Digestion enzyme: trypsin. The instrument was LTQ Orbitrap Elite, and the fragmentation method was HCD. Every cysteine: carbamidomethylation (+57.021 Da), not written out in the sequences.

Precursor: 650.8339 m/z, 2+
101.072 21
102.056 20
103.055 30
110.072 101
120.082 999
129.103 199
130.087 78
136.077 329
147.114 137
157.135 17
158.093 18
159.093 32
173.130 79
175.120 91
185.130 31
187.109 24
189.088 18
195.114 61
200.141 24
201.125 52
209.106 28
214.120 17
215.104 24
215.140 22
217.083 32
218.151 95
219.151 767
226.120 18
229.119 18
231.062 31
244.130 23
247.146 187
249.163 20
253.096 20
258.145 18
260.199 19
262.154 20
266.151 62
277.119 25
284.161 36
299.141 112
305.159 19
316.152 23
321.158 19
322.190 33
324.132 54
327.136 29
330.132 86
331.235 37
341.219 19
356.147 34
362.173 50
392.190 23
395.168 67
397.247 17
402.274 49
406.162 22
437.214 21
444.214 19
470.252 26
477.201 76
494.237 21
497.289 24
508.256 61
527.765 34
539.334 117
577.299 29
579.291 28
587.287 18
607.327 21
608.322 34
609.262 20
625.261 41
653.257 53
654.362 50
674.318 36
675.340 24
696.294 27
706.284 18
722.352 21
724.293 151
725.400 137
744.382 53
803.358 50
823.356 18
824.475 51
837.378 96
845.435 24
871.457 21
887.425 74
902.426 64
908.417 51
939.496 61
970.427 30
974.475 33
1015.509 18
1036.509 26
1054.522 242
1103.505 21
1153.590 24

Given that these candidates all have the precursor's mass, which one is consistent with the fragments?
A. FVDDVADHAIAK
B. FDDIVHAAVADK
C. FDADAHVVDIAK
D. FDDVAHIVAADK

A.

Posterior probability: 99%
Annotation: imm. H (110.072); imm. F (120.082); y1-18 (129.103); y1-17 (130.087); y1 (147.114); AI-28 internal (157.135); AI internal (185.130); VD-28 internal (187.109); y2-18 (200.141); y2-17 (201.125); HA internal (209.106); VD internal (215.104); y2 (218.151); a2 (219.151); DD internal (231.062); b2 (247.146); DH internal (253.096); HAI internal (322.190); ADH internal (324.132); VDD internal (330.132); y3 (331.235); b3 (362.173); ADHA internal (395.168); y4 (402.274); DHAI internal (437.214); y9^2 (470.252); b4 (477.201); y10^2 (527.765); y5 (539.334); y11^2 (577.299); y6 (654.362); y7 (725.400); y8 (824.475); y9 (939.496); b9 (970.427); y10-18 (1036.509); y10 (1054.522); y11 (1153.590)